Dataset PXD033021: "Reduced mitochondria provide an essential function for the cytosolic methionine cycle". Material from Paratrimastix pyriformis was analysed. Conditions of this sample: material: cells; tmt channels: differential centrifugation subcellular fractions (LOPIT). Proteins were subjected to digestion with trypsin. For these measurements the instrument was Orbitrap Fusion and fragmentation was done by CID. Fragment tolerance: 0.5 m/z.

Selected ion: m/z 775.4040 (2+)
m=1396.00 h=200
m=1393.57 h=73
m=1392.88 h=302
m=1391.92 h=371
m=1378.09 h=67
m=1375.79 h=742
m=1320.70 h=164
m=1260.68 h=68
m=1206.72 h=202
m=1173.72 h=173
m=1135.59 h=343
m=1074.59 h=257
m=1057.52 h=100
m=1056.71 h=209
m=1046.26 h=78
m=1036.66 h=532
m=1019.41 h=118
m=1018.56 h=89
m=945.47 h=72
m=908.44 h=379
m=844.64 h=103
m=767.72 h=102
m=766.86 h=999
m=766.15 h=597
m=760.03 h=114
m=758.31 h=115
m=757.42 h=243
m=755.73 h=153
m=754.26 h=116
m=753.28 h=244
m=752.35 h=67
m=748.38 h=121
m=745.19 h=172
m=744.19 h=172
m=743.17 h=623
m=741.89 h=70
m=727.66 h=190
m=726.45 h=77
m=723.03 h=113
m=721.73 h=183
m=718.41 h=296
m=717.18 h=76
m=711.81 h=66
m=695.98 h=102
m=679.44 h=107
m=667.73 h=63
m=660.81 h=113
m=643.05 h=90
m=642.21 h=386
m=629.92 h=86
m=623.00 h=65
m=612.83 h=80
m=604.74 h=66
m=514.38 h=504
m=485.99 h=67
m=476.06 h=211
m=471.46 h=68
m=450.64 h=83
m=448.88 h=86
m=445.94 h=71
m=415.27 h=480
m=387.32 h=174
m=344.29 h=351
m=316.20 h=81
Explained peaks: 316.20 = a1, 344.29 = b1, 387.32 = a2, 415.27 = b2, 445.94 = y8-H2O++, 476.06 = y4, 514.38 = b3, 642.21 = b4, 643.05 = b4 isotope, 726.45 = b5-NH3, 743.17 = b5, 744.19 = b5 isotope, 766.86 = p-H2O++, 844.64 = b6, 908.44 = y8, 945.47 = b7, 1018.56 = y9-H2O, 1019.41 = y9-NH3, 1036.66 = y9, 1056.71 = b8-H2O, 1074.59 = b8, 1135.59 = y10, 1173.72 = b9, 1206.72 = y11, 1260.68 = b10, 1375.79 = b11
Ranking:
1. (tmt)-NAVQTTTEVSDR: almost certain
Mods: a TMT 6/10/11-plex tag on the N-terminus
Matched intensity: 58%
Bonds covered: 11 of 11
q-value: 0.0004
Measured neutral mass: 1548.793 Da